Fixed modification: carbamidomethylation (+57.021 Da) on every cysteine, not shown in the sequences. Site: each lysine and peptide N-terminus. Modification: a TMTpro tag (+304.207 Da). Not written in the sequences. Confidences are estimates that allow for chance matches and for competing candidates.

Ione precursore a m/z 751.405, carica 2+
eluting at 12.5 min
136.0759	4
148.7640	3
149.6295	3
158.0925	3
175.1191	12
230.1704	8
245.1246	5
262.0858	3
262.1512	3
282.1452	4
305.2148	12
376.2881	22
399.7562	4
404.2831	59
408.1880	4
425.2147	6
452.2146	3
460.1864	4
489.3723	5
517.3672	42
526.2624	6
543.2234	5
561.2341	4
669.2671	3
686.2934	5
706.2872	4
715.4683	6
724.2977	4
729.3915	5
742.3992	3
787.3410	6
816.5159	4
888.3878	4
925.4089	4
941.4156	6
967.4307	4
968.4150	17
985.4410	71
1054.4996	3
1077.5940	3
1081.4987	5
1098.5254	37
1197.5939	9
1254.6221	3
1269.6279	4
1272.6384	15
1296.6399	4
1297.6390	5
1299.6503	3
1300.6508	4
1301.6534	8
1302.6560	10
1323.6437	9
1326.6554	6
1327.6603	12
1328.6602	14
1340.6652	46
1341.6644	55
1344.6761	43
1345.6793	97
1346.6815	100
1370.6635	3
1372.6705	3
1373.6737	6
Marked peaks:
175.1191 y1
262.1512 y2
425.2147 y3
526.2624 y4
686.2934 y5
787.3410 y6
888.3878 y7
985.4410 y8
1098.5254 y9
404.2831 b1
517.3672 b2
715.4683 b4
816.5159 b5
1077.5940 b7
158.0925 y1-NH3
245.1246 y2-NH3
408.1880 y3-NH3
669.2671 y5-NH3
967.4307 y8-H2O
968.4150 y8-NH3
1081.4987 y9-NH3
376.2881 a1
489.3723 a2
742.3992 prec-H2O^2
460.1864 int. PTTC
561.2341 int. PTTCT
724.2977 int. PTTCTY
136.0759 imm Y
305.2148 cleaved tag
Hits: {"VIPTTCTYSR": 0.99}
Modified residues: only the fixed ones; Calculated monoisotopic mass: 1500.7931 Da; Share of listed intensity explained: 42%; Bonds covered: 9 of 9; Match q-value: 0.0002; Organism: Mus musculus; Order not fixed by the main ion series: none

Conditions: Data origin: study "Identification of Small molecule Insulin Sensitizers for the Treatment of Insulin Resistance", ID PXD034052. The material is from Mus musculus. Conditions of this sample: multiplex: pooled TMTpro-16plex channels of mixed experimental conditions. Enzyme used for proteolysis: trypsin. MS2 spectra: HCD, acquired on Orbitrap Eclipse.